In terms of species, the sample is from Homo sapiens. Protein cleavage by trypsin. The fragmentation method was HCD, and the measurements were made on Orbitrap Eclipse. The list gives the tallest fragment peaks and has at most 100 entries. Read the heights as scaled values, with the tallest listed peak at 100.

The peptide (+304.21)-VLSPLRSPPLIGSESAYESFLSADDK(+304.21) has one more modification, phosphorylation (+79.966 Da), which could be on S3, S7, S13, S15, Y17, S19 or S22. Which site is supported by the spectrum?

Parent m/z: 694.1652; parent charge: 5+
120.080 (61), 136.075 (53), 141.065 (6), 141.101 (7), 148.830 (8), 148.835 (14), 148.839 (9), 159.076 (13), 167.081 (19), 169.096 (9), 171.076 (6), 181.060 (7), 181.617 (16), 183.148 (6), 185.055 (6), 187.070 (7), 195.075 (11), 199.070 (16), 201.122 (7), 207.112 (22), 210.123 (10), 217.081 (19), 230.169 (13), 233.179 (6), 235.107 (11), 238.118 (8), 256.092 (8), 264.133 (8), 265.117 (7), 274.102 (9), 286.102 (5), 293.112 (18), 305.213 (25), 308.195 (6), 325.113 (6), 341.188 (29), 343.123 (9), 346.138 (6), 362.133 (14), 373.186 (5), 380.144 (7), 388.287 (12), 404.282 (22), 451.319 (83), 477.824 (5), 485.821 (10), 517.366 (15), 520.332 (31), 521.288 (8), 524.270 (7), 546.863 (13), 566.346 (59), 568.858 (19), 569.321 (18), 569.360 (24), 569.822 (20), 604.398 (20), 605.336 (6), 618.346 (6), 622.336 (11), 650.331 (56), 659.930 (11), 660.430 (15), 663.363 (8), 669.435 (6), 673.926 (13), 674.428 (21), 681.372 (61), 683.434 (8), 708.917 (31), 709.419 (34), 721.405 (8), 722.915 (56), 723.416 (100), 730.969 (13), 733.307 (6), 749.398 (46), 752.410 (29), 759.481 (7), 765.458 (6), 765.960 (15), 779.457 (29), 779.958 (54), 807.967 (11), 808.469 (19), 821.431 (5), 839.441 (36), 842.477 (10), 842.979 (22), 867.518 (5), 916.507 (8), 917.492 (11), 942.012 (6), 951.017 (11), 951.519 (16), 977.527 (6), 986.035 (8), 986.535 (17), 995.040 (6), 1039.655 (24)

The fragment evidence, b6 2+ at 485.821 and b3 at 604.398, agrees with S7 but not with S3. On the basis of b7 2+ at 569.321, b10 2+ at 722.915 and b11 2+ at 779.457, the site that fits is S7, not S13. b7 2+ at 569.321, b10 2+ at 722.915 and b11 2+ at 779.457 can be matched with the modification on S7, but not with it on S15. (+304.21)-VLSPLRS(+79.97)PPLIGSESAYESFLSADDK(+304.21), modified at S7.

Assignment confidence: almost certain
Fragment assignments:
ion	m/z
immonium F	120.080
immonium Y	136.075
int. SA-H2O	141.065
int. SA	159.076
int. AD	187.070
int. SE-H2O	199.070
int. LS	201.122
int. AY-CO	207.112
int. SE	217.081
int. AY	235.107
int. GSE-H2O	256.092
int. YE-CO	265.117
int. GSE	274.102
int. YE	293.112
intact tag	305.213
int. PPL	308.195
y3 2+	341.188
int. YES-H2O	362.133
int. YES	380.144
b1	404.282
y1	451.319
b6 2+	485.821
b2	517.366
b7-H3PO4 2+	520.332
y2	566.346
b8-H3PO4 2+	568.858
b7 2+	569.321
b8-H3PO4 2+ isotope	569.360
b7 2+ isotope	569.822
b3	604.398
y3-H2O	663.363
b10-H3PO4 2+	673.926
b10-H3PO4 2+ isotope	674.428
y3	681.372
b4-H2O	683.434
b10 2+	722.915
y4	752.410
b11 2+	779.457
b12 2+	807.967
b12 2+ isotope	808.469
y5-H2O	821.431
y5	839.441
b13-H2O 2+	842.477
b16-H2O 2+	986.035
b16-H2O 2+ isotope	986.535
b16 2+	995.040
b7-H3PO4	1039.655